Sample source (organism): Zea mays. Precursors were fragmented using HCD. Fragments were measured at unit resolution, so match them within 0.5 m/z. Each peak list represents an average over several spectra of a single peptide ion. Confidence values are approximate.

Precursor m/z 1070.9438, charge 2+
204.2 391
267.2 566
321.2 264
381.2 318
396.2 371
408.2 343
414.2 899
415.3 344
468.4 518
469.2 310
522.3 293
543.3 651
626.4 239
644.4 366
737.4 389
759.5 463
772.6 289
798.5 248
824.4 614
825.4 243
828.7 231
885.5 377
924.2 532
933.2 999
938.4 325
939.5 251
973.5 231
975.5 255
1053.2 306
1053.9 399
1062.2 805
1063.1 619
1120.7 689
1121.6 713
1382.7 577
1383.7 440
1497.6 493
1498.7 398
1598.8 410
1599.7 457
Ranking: {"FEHETN(deam)GNSWNSSQNSSSK": "90%"}
Modifications: deamidation on N6; Intensity explained: 60%; Residues the ladder does not order: F1-E2, G7-W10, S13-Q14, S17-K19
Peak labels: 321.2: y(3) | 408.2: y(4) | 522.3: y(5) | 737.4: y(7) | 824.4: y(8) | 938.4: y(9) | 1382.7: y(13) | 1497.6: y(14) | 1598.8: y(15) | 933.2: y(17) 2+ | 414.2: b(3) | 543.3: b(4) | 644.4: b(5) | 759.5: b(6) | 396.2: b(3)-H2O | 626.4: b(5)-H2O | 798.5: b(7)-H2O | 1062.2: prec-H2O 2+ | 415.3: b(3) 13C | 825.4: y(8) 13C | 1383.7: y(13) 13C | 1498.7: y(14) 13C | 1599.7: y(15) 13C